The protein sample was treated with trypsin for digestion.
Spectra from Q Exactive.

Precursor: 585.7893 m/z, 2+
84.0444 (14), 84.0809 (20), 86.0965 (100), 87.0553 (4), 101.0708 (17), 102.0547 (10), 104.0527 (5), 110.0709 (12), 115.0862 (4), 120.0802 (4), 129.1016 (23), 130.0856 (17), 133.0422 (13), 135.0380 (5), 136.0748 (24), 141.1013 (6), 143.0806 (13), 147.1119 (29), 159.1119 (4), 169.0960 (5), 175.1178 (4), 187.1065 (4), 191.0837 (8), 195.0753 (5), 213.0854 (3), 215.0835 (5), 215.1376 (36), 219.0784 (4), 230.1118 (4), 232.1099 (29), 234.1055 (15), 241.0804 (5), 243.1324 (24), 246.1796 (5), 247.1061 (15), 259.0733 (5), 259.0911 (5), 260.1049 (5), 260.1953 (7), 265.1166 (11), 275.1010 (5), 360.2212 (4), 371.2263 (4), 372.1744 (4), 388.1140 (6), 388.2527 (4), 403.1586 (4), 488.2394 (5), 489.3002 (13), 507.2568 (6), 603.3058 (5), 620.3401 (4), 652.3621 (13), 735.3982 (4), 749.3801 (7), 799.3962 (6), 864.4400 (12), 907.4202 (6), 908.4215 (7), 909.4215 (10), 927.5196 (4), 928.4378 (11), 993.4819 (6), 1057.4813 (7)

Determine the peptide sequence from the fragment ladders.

The precursor has m/z 585.7893 and charge 2+, which gives a neutral mass of 1169.564 Da.

Series: y; read from: C-terminus; start: water plus a proton (19.018):
y1 147.1119: +128.0941 = K
y2 260.1953: +113.0834 = L/I
y3 388.2527: +128.0574 = Q
y4 489.3002: +101.0475 = T
y5 652.3621: +163.0619 = Y
y6 799.3962: +147.0341 = M(+15.99)
y7 928.4378: +129.0416 = E
y8 1057.4813: +129.0435 = E
From the final y ion to the full peptide (MH+): 113.09 = L/I

b series, N-terminal end first, starting from the mass of a proton (1.007):
b2 243.1324: +242.1251 = a gap that may be E + L/I, or K + N (this step gives no order)
b3 372.1744: +129.0420 = E

With a calculated mass of 1169.564 Da, IEEM[Oxidation]YTQIK is the matched peptide. The steps do not tell L from I, so the letters chosen there are not shown by the ladders.

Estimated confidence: 99%
Marked peaks:
147.1119 → y1
260.1953 → y2
388.2527 → y3
489.3002 → y4
652.3621 → y5
799.3962 → y6
928.4378 → y7
1057.4813 → y8
243.1324 → b2
372.1744 → b3
129.1016 → y1-18
130.0856 → y1-17
371.2263 → y3-17
735.3982 → y6-64
864.4400 → y7-64
993.4819 → y8-64
215.1376 → a2
230.1118 → int TQ
241.0804 → int EE-18
247.1061 → int YT-18
259.0911 → int EE
265.1166 → int YT
84.0444 → imm(E-18)
84.0809 → imm(K-17)
86.0965 → imm(L/I)
101.0708 → imm(Q)
102.0547 → imm(E)
104.0527 → imm(M)
136.0748 → imm(Y)